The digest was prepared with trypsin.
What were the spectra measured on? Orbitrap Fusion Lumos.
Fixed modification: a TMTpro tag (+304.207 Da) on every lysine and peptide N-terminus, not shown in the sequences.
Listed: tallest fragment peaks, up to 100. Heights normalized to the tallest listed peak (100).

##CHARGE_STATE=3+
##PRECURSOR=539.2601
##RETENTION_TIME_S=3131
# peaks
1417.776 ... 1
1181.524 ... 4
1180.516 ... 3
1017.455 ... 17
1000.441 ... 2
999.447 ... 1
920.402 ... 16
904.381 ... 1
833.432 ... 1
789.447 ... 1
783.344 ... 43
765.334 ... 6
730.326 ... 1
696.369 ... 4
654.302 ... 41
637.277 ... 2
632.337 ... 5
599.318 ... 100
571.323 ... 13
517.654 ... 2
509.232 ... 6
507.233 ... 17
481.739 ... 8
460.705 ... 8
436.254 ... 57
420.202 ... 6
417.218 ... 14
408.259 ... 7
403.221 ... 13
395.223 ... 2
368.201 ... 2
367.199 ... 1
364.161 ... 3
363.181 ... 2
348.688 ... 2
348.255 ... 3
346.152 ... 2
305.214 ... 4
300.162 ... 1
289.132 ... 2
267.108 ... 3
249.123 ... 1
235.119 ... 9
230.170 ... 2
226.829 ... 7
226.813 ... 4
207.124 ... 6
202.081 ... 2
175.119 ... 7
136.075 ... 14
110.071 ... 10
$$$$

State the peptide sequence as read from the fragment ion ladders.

Precursor (3+) at m/z 539.2601: neutral mass 1614.758 Da.

Reading from the C-terminal end, the y series starts at water plus a proton (19.018):
y1 175.119: +156.101 = R
y3 363.181: +188.062 = a gap consistent with G + M, or S + T
y4 420.202: +57.021 = G
y5 507.233: +87.031 = S
y6 654.302: +147.069 = F
y7 783.344: +129.042 = E
y8 920.402: +137.058 = H
y9 1017.455: +97.053 = P
y10 1180.516: +163.061 = Y
Last y ion to whole peptide (MH+): 435.25 = M with the terminal +304.21

The b ladder begins at 1.007 (a proton) and is read from the N-terminus:
b1 436.254: +435.247 = M with the terminal +304.21
b2 599.318: +163.064 = Y
b3 696.369: +97.051 = P
b4 833.432: +137.063 = H

Putting the steps together: MYPHEFSG[gap 188.062]R. This is not a full sequence.

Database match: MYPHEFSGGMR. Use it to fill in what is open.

The gap of 188.062 is GM, calculated 188.062.
Calculated mass 1614.761 Da; observed 1614.758 Da.

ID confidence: near certain, 99%
Assigned peaks:
imm(H) 110.071
imm(Y) 136.075
y(1) 175.119
int. SGG 202.081
int. PH-CO 207.124
int. PH 235.119
int. HE 267.108
y(2)-NH3 289.132
tag ion 305.214
y(3)-NH3 346.152
y(3) 363.181
int. PHE 364.161
a(1) 408.259
b(4)(2+) 417.218
y(4) 420.202
b(1) 436.254
y(8)(2+) 460.705
b(5)(2+) 481.739
y(5) 507.233
y(9)(2+) 509.232
a(2) 571.323
b(2) 599.318
y(6)-NH3 637.277
y(6) 654.302
b(3) 696.369
y(7)-H2O 765.334
y(7) 783.344
b(4) 833.432
y(8) 920.402
y(9)-H2O 999.447
y(9) 1017.455
y(10) 1180.516
y(10) iso1 1181.524